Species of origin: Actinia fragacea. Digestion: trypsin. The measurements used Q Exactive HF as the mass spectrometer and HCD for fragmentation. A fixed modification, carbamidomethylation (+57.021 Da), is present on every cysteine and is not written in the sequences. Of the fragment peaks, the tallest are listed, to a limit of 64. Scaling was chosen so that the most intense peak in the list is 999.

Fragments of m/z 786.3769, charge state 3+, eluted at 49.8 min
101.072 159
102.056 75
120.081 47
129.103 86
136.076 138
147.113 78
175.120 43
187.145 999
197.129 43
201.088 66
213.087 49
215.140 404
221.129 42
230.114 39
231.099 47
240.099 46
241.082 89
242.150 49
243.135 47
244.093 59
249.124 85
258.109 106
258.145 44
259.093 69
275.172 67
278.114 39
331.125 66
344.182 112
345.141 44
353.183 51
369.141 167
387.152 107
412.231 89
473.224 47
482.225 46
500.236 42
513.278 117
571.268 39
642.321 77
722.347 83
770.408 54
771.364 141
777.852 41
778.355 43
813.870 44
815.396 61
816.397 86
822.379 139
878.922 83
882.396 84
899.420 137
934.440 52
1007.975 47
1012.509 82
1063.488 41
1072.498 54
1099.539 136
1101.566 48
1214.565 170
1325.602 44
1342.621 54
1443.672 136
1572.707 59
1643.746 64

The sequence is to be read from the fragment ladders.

The precursor is at m/z 786.3769, its charge is 3+, and its neutral mass is 2356.109 Da.

From the C-terminus, the y series, with water plus one proton (19.018) as its origin:
y1 147.113: +128.095 = K
y2 275.172: +128.059 = Q
y3 412.231: +137.059 = H
y4 513.278: +101.047 = T
y5 642.321: +129.043 = E
y6 771.364: +129.043 = E
y7 899.420: +128.056 = Q
y8 1012.509: +113.089 = L/I
y9 1099.539: +87.030 = S
y10 1214.565: +115.026 = D
y11 1342.621: +128.056 = Q
y12 1443.672: +101.051 = T
y13 1572.707: +129.035 = E
y14 1643.746: +71.039 = A
Delta mass, final y ion to intact peptide (MH+): 713.37 = residues not identified by this step

b ladder from the N-terminus, baseline proton = 1.007:
b2 215.140: +214.133 = a mass that would fit L/I + T
b3 344.182: +129.042 = E
b4 473.224: +129.042 = E

Joining the ladders at b 473.224 and y 1643.746: 241.15 = a mass that would fit L/I + Q

These singly charged ions give only part of the sequence: {214.133}EE{241.15}AETQDSLQEETHQK. L is written for L/I.

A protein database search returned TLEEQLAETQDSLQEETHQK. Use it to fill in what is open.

The gap of 214.133 is TL, calculated 214.132.
The gap of 241.15 is QL, calculated 241.143.
Total: 2356.103 Da calculated, 2356.109 Da from the precursor.

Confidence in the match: very high, 99%
Fragment assignments: 147.113 is y1, 275.172 is y2, 412.231 is y3, 513.278 is y4, 642.321 is y5, 771.364 is y6, 899.420 is y7, 1012.509 is y8, 1099.539 is y9, 1214.565 is y10, 1342.621 is y11, 1443.672 is y12, 1572.707 is y13, 1643.746 is y14, 822.379 is y14²⁺, 878.922 is y15²⁺, 215.140 is b2, 344.182 is b3, 473.224 is b4, 129.103 is y1-H2O, 258.145 is y2-NH3, 882.396 is y7-NH3, 1325.602 is y11-NH3, 777.852 is y13-H2O²⁺, 778.355 is y13-NH3²⁺, 813.870 is y14-NH3²⁺, 934.440 is y16-NH3²⁺, 1063.488 is y18-NH3²⁺, 197.129 is b2-H2O, 187.145 is a2, 201.088 is int AE, 213.087 is int ET-H2O, 230.114 is int TQ, 231.099 is int ET, 240.099 is int EQ-H2O, 241.082 is int EE-H2O, 242.150 is int QL, 243.135 is int LE, 244.093 is int QD, 258.109 is int EQ, 259.093 is int EE, 331.125 is int QDS, 345.141 is int TQD, 369.141 is int EEQ-H2O, 387.152 is int EEQ, 500.236 is int LEEQ, 101.072 is immonium Q, 102.056 is immonium E